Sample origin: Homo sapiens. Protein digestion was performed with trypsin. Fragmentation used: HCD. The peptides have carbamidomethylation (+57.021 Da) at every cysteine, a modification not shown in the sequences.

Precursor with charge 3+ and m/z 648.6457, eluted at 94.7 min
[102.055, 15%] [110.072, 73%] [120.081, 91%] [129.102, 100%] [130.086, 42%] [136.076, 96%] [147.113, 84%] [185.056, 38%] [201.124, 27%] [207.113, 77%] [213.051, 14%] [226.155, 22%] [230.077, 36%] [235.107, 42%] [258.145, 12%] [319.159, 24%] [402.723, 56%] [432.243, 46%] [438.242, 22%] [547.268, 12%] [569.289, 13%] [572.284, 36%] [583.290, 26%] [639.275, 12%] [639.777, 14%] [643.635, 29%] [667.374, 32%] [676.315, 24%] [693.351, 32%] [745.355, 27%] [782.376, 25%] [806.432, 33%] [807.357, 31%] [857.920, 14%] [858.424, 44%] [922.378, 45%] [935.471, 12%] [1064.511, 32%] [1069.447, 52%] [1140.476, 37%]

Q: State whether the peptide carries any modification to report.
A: No, there is none to report.

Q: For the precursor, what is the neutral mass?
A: 1942.915 Da, found by subtracting 1.00728 from the m/z and multiplying the difference by 3.

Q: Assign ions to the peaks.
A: [(147.113, "y(1) +K"), (319.159, "y(3) +GD"), (432.243, "y(4) +L"), (547.268, "y(5) +D"), (676.315, "y(6) +E"), (807.357, "y(7) +M"), (922.378, "y(8) +D"), (1069.447, "y(9) +F"), (1140.476, "y(10) +A"), (639.275, "y(11)++ +H"), (745.355, "y(13)++ +IV"), (857.920, "y(15)++ +PK"), (572.284, "y(15)+++"), (230.077, "b(2) +DN"), (667.374, "b(6)"), (402.723, "b(7)++ +H"), (438.242, "b(8)++ +A"), (569.289, "b(10)++ +FD"), (129.102, "y(1)-H2O"), (130.086, "y(1)-NH3"), (213.051, "b(2)-NH3"), (226.155, "int(PK)"), (102.055, "imm(E)"), (110.072, "imm(H)"), (120.081, "imm(F)"), (639.777, "y(11)++ M+1")]

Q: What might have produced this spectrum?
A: DNPKIVHAFDMEDLGDK, 0.99